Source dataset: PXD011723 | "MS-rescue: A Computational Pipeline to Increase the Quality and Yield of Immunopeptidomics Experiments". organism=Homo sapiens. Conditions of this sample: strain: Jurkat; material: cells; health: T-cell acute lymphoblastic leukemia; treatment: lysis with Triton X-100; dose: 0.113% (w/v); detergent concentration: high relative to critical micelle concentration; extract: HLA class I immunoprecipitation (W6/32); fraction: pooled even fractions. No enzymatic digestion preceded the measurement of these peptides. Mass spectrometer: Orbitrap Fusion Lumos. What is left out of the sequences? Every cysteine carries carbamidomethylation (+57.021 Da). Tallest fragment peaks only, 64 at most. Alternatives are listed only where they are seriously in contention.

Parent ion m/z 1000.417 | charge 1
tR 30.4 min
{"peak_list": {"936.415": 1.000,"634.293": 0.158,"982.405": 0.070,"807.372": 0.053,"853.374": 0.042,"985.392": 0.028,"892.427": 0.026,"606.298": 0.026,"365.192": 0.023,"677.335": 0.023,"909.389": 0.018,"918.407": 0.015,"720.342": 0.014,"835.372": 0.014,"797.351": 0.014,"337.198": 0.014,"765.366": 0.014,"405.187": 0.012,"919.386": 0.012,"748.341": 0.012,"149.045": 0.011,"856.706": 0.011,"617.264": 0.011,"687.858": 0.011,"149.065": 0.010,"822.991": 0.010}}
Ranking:
- (-17.03)-QPRGPDNSM(+15.99) [near certain]
Chemical formula: C39H61N13O16S
Calculated monoisotopic mass: 999.4080 Da
Bonds covered: 4 of 8
Source protein: Cold shock domain-containing protein E1 (CSDE1, O75534)
Taxon: Homo sapiens
Observed mass: 999.410 Da
Explained peaks: 337.198 [a3], 365.192 [b3], 405.187 [b4-NH3], 606.298 [a6], 617.264 [b6-NH3], 634.293 [b6], 720.342 [a7], 748.341 [b7], 807.372 [a8], 835.372 [b8], 936.415 [prec-CH4SO], 982.405 [prec-H2O]